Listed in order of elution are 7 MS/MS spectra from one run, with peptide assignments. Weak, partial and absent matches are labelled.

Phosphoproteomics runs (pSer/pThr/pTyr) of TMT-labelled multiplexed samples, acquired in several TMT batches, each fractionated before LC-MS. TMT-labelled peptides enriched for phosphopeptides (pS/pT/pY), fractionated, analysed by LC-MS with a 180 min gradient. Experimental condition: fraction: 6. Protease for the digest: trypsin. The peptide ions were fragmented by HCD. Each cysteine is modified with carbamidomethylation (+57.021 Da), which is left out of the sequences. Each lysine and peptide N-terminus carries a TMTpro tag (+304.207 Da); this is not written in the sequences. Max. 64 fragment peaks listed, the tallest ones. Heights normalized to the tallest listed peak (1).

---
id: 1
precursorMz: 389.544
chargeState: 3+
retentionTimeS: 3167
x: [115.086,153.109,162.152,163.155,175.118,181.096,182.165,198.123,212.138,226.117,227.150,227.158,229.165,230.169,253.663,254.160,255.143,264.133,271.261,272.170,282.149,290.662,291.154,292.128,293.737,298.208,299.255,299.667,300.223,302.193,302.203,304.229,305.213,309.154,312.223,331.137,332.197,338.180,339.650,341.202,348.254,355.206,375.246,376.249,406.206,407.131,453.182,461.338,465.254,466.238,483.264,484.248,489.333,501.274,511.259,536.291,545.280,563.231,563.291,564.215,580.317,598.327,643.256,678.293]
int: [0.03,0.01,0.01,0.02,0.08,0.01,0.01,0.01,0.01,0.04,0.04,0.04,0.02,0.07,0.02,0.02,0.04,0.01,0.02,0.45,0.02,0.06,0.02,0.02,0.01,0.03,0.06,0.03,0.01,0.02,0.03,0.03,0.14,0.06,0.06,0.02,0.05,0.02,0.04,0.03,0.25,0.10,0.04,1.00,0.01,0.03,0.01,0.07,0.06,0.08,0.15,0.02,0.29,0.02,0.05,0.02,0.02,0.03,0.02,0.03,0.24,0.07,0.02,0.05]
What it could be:
#1 ALPQT(ph)PR (0.99)
Chemical formula: C42[13C]7H85N12[15N]2O16P
Explained intensity: 71%
Bonds covered: 5 of 6
Fragment assignments: 175.118 = y1, 272.170 = y2, 453.182 = y3, 678.293 = y5, 339.650 = y5++, 376.249 = b1, 489.333 = b2, 254.160 = y2-H2O, 255.143 = y2-NH3, 355.206 = y3-H3PO4, 483.264 = y4-H3PO4, 563.231 = y4-H2O, 564.215 = y4-NH3, 580.317 = y5-H3PO4, 290.662 = y5-H3PO4++, 331.137 = y5-NH3++, 348.254 = a1, 461.338 = a2, 198.123 = internal-PQ-CO, 226.117 = internal-PQ, 407.131 = internal-PQT(ph), 305.213 = tag ion

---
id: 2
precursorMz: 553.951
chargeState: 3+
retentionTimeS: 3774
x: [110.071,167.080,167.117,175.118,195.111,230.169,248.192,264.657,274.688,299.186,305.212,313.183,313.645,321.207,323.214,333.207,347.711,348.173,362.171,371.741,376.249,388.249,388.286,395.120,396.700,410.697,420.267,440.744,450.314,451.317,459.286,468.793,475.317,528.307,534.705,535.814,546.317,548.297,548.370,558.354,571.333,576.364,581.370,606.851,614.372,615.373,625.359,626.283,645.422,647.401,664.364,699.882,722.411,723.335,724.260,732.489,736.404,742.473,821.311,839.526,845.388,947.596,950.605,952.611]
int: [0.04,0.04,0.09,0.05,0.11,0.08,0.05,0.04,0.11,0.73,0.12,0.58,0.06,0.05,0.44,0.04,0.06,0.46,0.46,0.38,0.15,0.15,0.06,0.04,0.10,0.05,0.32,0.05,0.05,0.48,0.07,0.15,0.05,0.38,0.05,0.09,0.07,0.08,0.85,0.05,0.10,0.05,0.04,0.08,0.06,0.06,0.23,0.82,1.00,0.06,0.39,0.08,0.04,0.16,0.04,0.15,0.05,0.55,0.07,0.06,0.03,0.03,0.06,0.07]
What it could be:
#1 T(ph)AS(ph)PPPPPK (0.99)
Chemical formula: C57[13C]14H118N12[15N]4O24P2
Explained intensity: 50%
Bonds covered: 6 of 8
Fragment assignments: 451.317 = y1, 548.370 = y2, 274.688 = y2++, 645.422 = y3, 323.214 = y3++, 742.473 = y4, 371.741 = y4++, 839.526 = y5, 420.267 = y5++, 468.793 = y6++, 724.260 = b3, 821.311 = b4, 459.286 = b2-H3PO4, 626.283 = b3-H3PO4, 723.335 = b4-H3PO4, 167.117 = internal-PP-CO, 195.111 = internal-PP, 305.212 = tag ion

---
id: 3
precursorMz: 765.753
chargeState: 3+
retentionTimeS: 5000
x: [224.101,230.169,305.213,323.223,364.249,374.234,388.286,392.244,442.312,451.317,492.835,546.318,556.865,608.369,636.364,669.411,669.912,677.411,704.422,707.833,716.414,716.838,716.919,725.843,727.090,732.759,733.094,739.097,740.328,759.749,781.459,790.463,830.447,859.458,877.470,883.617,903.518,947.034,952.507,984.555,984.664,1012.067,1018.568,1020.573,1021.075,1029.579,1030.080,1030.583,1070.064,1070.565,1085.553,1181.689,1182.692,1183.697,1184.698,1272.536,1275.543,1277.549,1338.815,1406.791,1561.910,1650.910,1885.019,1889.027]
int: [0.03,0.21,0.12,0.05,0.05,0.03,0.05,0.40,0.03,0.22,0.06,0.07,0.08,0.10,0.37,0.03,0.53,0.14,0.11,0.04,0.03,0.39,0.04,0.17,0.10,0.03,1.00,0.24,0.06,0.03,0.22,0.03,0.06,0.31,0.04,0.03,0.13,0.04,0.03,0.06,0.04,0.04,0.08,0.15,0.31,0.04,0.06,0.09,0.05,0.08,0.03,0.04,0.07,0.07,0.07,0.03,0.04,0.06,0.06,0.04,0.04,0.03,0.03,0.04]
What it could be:
#1 SPFPGS(ph)PEQTKK (0.99)
Chemical formula: C82[13C]21H167N18[15N]6O31P
Explained intensity: 55%
Bonds covered: 7 of 11
Fragment assignments: 451.317 = y1, 883.617 = y2, 442.312 = y2++, 984.664 = y3, 492.835 = y3++, 556.865 = y4++, 1338.815 = y6, 669.912 = y6++, 830.447 = y9++, 952.507 = y11++, 392.244 = b1, 636.364 = b3, 704.422 = y7-H3PO4++, 1561.910 = y9-H3PO4, 781.459 = y9-H3PO4++, 903.518 = y11-H3PO4++, 859.458 = b6-H3PO4, 1085.553 = b8-H3PO4, 364.249 = a1, 608.369 = a3, 733.094 = prec-H3PO4+++, 759.749 = prec-H2O+++, 305.213 = tag ion

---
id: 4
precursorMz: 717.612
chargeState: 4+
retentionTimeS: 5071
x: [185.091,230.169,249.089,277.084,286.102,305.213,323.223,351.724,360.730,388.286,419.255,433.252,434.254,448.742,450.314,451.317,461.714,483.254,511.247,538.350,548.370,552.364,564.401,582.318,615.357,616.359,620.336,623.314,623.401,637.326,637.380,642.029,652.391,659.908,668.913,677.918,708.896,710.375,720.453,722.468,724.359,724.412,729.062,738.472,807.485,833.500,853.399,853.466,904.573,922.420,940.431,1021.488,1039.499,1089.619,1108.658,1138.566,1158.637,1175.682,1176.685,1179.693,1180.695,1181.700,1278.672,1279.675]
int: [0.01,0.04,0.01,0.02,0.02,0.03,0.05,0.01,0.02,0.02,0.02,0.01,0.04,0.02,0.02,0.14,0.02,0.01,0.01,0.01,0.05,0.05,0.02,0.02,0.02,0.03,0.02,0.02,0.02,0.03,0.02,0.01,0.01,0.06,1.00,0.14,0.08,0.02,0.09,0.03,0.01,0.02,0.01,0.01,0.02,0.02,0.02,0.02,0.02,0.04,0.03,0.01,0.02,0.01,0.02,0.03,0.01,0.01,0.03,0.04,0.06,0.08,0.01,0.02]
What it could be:
#1 CTASESVVQS(ph)PSVATTASPATK (0.30)
#2 CTASESVVQSPS(ph)VATTASPATK (0.30)
#3 CTASESVVQSPSVAT(ph)TASPATK (0.20)
#4 CTASESVVQSPSVATT(ph)ASPATK (0.15)
Fragment assignments under the best match: 451.317 = y1, 552.364 = y2, 623.401 = y3, 720.453 = y4, 360.730 = y4++, 807.485 = y5, 637.326 = b3, 724.359 = b4, 853.399 = b5, 940.431 = b6, 1039.499 = b7, 1138.566 = b8, 351.724 = y4-H2O++, 708.896 = y12-H2O++, 922.420 = b6-H2O, 1021.488 = b7-H2O, 305.213 = tag ion

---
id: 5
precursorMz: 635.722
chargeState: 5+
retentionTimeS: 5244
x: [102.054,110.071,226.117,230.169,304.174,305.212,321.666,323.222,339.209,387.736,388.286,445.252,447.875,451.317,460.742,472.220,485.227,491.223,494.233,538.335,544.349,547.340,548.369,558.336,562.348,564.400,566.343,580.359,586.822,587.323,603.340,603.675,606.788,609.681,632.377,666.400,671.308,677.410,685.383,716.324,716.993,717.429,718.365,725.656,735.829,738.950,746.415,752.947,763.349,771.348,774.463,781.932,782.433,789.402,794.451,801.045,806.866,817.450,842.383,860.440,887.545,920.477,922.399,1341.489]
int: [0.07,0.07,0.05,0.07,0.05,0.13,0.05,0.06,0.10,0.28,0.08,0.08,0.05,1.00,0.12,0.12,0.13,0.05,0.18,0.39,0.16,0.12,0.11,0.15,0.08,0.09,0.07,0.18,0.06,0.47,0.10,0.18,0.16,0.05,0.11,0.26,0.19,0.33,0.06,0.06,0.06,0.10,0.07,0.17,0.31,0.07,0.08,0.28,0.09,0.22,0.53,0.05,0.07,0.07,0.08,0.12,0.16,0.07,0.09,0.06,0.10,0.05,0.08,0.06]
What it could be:
#1 RT(ph)PTM(ox)PQEEAAACPPHILPPEK (0.95)
Chemical formula: C123[13C]14H223N32[15N]4O43PS2
Explained intensity: 63%
Bonds covered: 15 of 21
Fragment assignments: 451.317 = y1, 580.359 = y2, 677.410 = y3, 339.209 = y3++, 774.463 = y4, 387.736 = y4++, 887.545 = y5, 666.400 = y9++, 746.415 = y10++, 781.932 = y11++, 817.450 = y12++, 321.666 = b2++, 494.233 = b5++, 606.788 = b7++, 671.308 = b8++, 735.829 = b9++, 771.348 = b10++, 806.866 = b11++, 842.383 = b12++, 922.399 = b13++, 725.656 = b16+++, 763.349 = b17+++, 801.045 = b18+++, 562.348 = y2-H2O, 544.349 = b2-H3PO4, 485.227 = b5-H2O++, 226.117 = internal-PQ, 445.252 = internal-PPHI, 558.336 = internal-PPHIL, 102.054 = imm(E), 110.071 = imm(H), 305.212 = tag ion, 782.433 = y11++ isotope

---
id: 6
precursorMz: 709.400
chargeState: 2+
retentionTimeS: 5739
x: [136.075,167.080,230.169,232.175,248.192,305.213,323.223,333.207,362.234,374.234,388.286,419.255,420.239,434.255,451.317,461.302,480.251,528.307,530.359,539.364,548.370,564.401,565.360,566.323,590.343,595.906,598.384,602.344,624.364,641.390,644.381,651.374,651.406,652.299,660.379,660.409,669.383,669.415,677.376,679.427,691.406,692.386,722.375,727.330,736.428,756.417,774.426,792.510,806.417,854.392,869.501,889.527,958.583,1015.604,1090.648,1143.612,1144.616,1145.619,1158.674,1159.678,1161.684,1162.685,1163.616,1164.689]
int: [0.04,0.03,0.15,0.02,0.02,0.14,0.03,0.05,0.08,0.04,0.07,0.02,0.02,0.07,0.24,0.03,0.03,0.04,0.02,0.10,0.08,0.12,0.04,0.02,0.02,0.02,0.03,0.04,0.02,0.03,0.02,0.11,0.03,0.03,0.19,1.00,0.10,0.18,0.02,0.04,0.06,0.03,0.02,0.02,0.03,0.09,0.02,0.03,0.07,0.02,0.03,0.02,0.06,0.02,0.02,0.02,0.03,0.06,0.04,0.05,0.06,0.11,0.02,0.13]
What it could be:
#1 GPS(ph)LDIK (0.98)
Chemical formula: C48[13C]14H107N10[15N]4O20P
Explained intensity: 43%
Bonds covered: 5 of 6
Fragment assignments: 451.317 = y1, 564.401 = y2, 679.427 = y3, 792.510 = y4, 362.234 = b1, 854.392 = b5, 958.583 = y6-H3PO4, 528.307 = b3-H3PO4, 641.390 = b4-H3PO4, 756.417 = b5-H3PO4, 869.501 = b6-H3PO4, 660.409 = prec-H3PO4++, 305.213 = tag ion

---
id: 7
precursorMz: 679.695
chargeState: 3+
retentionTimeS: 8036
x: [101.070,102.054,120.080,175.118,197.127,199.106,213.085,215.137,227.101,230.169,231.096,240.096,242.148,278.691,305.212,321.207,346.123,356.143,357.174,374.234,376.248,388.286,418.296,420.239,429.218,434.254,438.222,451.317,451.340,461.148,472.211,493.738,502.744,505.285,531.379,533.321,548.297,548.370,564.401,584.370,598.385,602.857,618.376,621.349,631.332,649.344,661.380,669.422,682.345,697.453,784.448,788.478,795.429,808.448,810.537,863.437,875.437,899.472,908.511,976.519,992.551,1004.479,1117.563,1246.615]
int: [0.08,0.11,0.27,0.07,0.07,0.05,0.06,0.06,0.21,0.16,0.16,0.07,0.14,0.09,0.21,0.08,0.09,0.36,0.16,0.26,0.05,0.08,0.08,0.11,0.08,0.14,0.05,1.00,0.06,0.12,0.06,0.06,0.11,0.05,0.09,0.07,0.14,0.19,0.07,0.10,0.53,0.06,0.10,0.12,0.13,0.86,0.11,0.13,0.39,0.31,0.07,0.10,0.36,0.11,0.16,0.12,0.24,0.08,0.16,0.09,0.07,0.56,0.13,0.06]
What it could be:
#1 S(ph)PLLITEDDAFK (0.99)
Chemical formula: C77[13C]14H148N15[15N]4O30P
Explained intensity: 40%
Bonds covered: 9 of 11
Fragment assignments: 451.317 = y1, 598.385 = y2, 669.422 = y3, 784.448 = y4, 899.472 = y5, 472.211 = b1, 682.345 = b3, 795.429 = b4, 908.511 = b5, 584.370 = b3-H3PO4, 697.453 = b4-H3PO4, 810.537 = b5-H3PO4, 346.123 = internal-TED, 461.148 = internal-TEDD, 102.054 = imm(E), 120.080 = imm(F), 305.212 = tag ion